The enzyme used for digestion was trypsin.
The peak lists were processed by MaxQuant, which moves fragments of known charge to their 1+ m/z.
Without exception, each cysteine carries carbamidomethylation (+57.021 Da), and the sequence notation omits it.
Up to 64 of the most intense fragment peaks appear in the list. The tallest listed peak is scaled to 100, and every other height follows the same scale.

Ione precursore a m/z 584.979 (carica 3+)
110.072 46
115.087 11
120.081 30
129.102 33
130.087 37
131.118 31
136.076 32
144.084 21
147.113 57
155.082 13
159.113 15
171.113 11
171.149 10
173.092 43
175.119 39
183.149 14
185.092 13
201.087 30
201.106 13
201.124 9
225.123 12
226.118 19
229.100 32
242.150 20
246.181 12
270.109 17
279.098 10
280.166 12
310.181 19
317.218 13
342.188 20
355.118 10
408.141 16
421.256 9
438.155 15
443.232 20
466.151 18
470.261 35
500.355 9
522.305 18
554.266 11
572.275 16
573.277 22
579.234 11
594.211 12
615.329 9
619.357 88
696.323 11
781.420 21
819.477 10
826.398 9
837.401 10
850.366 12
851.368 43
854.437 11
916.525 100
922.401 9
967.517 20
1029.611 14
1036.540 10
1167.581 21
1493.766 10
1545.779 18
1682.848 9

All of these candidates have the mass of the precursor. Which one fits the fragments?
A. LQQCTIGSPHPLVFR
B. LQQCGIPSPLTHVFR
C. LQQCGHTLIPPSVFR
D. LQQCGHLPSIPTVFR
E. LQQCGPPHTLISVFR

D, sequence LQQCGHLPSIPTVFR.

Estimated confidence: 0.99
Fragment annotation: 110.07 is imm H | 120.08 is imm F | 175.12 is y1 | 225.12 is b2-NH3 | 242.15 is b2 | 310.18 is y5²⁺ | 355.12 is int CGH | 421.26 is y3 | 522.31 is y4 | 619.36 is y5 | 819.48 is y7 | 837.40 is b7 | 916.53 is y8 | 1029.61 is y9 | 1493.77 is y13-H2O